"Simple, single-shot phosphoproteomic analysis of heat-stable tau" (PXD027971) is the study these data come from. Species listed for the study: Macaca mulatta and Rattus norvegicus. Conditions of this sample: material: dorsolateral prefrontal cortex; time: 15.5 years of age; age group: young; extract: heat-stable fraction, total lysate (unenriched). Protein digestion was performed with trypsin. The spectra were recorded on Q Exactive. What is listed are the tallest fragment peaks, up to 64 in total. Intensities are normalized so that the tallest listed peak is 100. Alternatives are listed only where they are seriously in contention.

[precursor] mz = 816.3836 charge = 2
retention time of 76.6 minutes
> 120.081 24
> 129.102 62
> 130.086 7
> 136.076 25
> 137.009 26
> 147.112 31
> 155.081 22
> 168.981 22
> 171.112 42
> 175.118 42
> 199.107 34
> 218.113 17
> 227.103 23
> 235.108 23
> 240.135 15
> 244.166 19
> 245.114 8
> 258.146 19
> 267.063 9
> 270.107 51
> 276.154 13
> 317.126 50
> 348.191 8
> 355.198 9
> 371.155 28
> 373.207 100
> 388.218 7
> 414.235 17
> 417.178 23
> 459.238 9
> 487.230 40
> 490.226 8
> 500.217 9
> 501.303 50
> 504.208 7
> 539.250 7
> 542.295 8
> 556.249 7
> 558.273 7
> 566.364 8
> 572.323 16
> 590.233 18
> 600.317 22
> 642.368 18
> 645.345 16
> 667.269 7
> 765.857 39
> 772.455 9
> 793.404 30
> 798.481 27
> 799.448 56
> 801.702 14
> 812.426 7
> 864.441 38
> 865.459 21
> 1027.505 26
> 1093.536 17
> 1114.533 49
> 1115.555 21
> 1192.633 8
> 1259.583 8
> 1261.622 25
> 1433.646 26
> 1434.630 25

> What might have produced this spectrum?
TPGDFSYAYQ(+0.98)KPEK
Posterior probability: 98%

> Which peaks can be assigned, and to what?
y1 at 147.11, y2 at 276.15, y3 at 373.21, y4 at 501.30, y6 at 793.40, y7 at 864.44, y8 at 1027.51, y9 at 1114.53, y12 at 1433.65, y13++ at 765.86, b2 at 199.11, b4 at 371.16, y1-H2O at 129.10, y1-NH3 at 130.09, y2-H2O at 258.15, y3-H2O at 355.20, b5-H2O at 500.22, a2 at 171.11, internal PG at 155.08, internal PE at 227.10, internal FS at 235.11, internal PGD at 270.11, internal PGDF at 417.18, internal PGDFS at 504.21, internal PGDFSY at 667.27, Imm-F at 120.08, Imm-Y at 136.08

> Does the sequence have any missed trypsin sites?
The peptide contains none.

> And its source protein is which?
Microtubule-associated protein 1B (EGK_16567, G7MU92, Macaca mulatta), residues 1864 to 1877 (not unique: other genes encoding it, 1).